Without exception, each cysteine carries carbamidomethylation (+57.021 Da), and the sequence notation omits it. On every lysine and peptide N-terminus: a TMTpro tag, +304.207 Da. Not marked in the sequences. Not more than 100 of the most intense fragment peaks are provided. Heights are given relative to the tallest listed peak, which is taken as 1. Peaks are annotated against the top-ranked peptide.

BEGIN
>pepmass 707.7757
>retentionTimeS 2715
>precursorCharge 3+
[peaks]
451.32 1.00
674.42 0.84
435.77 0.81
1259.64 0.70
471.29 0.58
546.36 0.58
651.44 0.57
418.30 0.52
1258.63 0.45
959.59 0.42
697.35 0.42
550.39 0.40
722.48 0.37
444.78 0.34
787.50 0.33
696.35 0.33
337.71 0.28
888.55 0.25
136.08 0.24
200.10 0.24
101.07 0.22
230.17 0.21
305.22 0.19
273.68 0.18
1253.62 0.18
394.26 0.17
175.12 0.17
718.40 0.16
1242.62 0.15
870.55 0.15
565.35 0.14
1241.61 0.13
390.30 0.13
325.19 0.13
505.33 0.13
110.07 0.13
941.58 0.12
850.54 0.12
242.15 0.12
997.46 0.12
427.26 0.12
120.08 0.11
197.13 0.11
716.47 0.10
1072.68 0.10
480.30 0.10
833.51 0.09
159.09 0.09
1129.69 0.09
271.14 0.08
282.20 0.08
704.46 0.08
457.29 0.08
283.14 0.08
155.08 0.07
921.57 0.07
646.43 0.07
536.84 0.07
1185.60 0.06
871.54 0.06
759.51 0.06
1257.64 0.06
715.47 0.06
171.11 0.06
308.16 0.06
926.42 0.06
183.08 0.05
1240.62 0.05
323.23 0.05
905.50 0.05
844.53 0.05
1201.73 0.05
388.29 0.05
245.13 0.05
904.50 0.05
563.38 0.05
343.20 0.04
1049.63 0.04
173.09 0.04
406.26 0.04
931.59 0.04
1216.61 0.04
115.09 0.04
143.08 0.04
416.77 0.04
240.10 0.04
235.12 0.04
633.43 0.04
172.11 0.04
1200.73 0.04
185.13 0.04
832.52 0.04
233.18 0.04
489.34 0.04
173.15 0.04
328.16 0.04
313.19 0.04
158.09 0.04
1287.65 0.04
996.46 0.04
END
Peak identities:
y1 +K 451.32
y2 +V 550.39
y3 +T 651.44
y4 +A 722.48
y5 +Q 850.54
y6 +A 921.57
y8 +GA 1049.63
b1 +I 418.30
b2 +Q 546.36
b3 +Q 674.42
b4 +L 787.50
b5 +T 888.55
b6 +A 959.59
b7 +L 1072.68
b8 +G 1129.69
b9 +A 1200.73
y3-18 633.43
y4-18 704.46
y5-18 832.52
y5-17 833.51
y5-18^2+ 416.77
b5-18 870.55
b6-18 941.58
a1 390.30
a3 646.43
a4 759.51
a6 931.59
int AA-28 115.09
int AA 143.08
int TA-18 155.08
int LG 171.11
int AQ-28 172.11
int TA 173.09
int AL 185.13
int AQ 200.10
int QL 242.15
int AAQ 271.14
int ALGA 313.19
int QLT-18 325.19
int GAAQ 328.16
int QLT 343.20
Q immonium 101.07
cleaved tag 305.22
b9 iso1 1201.73
ID: IQQLTALGAAQATVK
Assignment confidence: probable
Monoisotopic mass: 2120.2814 Da
Error: +11.2 ppm
Bond coverage: 14 of 14
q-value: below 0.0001
Source protein: Prefoldin subunit 5 (Pfdn5, Q9WU28)
Protein positions: 139-153
Order not fixed by the main ion series: none

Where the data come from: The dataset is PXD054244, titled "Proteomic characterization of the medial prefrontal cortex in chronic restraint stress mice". Sample organism: Mus musculus. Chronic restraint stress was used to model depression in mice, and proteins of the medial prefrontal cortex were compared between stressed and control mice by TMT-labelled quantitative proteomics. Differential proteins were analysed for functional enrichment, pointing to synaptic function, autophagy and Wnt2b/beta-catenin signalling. Experimental condition: material: medial prefrontal cortex. The peptides result from digestion with trypsin. The measurements were made on Orbitrap Fusion Lumos.